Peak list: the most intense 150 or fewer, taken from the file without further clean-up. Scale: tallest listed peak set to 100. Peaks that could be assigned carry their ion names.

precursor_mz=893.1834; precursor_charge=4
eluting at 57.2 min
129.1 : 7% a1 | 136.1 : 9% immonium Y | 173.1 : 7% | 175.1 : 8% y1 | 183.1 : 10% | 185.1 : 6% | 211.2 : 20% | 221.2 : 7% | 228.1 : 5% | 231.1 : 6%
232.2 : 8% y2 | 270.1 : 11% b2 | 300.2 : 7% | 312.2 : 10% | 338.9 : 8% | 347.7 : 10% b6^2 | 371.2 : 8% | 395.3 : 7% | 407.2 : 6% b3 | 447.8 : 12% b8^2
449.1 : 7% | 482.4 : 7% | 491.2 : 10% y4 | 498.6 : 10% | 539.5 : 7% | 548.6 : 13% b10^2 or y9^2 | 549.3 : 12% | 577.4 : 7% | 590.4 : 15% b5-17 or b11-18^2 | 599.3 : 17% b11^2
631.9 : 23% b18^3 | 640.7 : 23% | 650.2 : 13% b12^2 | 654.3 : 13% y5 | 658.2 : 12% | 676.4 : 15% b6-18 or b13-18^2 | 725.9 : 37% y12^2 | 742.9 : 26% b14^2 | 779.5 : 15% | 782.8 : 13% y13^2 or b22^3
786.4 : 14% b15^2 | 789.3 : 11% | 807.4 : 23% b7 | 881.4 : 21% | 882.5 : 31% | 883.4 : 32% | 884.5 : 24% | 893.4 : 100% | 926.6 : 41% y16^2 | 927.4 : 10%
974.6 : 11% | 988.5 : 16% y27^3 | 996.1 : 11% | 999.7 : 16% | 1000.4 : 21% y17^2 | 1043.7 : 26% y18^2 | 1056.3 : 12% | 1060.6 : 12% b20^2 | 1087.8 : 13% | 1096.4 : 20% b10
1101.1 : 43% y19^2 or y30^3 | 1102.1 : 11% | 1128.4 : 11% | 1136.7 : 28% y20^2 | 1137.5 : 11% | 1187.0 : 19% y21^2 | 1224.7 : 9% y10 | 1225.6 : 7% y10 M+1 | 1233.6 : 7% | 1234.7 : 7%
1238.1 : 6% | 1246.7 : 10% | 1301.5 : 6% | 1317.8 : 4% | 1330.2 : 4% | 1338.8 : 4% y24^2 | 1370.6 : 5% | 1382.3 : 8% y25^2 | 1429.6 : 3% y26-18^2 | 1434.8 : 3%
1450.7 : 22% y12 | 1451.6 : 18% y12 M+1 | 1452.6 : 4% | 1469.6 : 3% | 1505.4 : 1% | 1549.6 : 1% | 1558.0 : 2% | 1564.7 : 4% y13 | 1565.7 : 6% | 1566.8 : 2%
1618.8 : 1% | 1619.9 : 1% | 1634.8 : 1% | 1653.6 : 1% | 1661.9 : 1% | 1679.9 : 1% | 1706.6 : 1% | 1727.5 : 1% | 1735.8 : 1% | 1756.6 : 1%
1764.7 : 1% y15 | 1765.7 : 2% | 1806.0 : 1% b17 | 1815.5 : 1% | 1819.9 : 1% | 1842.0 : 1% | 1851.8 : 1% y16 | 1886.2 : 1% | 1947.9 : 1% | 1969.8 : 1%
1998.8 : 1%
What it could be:
1. RLHSLSISSDTTADSFSSLNPEEQEALYMKGR [very high]
Formula: C151H241N43O55S
Theoretical neutral mass: 3568.7104 Da
Error: -1.7 ppm
Share of listed intensity explained: 50%
Bonds covered: 21 of 31
Protein: Oxysterol-binding protein (Osbpl7, A2A716)
Location: 346-377

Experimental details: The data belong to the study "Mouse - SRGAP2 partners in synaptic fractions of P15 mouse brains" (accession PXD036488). In terms of species, the sample is from Mus musculus. Conditions of this sample: strain: Swiss; material: brain synaptic membrane fraction; time: postnatal day 15; extract: co-immunoprecipitation, on-bead tryptic digest. Digested with trypsin. Tandem mass spectra were obtained on Orbitrap Fusion by means of HCD fragmentation. MS2 resolution: low (0.5 m/z tolerance).